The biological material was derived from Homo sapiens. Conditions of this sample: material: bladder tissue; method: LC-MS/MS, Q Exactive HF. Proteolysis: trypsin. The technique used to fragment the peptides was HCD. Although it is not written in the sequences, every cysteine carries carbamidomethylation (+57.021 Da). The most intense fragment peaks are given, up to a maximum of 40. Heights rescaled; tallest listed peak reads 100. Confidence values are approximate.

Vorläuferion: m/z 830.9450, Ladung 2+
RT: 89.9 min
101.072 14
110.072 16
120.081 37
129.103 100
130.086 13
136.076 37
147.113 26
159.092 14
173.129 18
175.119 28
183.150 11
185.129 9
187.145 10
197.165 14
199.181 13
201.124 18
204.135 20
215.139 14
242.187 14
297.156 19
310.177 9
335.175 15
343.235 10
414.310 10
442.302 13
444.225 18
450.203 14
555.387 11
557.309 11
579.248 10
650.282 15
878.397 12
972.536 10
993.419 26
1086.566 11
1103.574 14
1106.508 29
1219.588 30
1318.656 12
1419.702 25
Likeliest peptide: KITVLLDEVAEDMGK (prob. 0.99)
Modified residues: none; Elemental formula: C72H125N17O25S; Bond coverage: 12 of 14; Taxon: Homo sapiens; Measured neutral mass: 1659.875 Da
Annotation: y1-18 = 129.103, y11 = 1219.588, y10 = 1106.508, y9 = 993.419, y1 = 147.113, y13 = 1419.702, y2 = 204.135, y6 = 650.282, y3 = 335.175, b2 = 242.187, y4 = 450.203, y1-17 = 130.086, b4 = 442.302, y12 = 1318.656, y8 = 878.397, b5 = 555.387, a4 = 414.310, y5 = 579.248, b3 = 343.235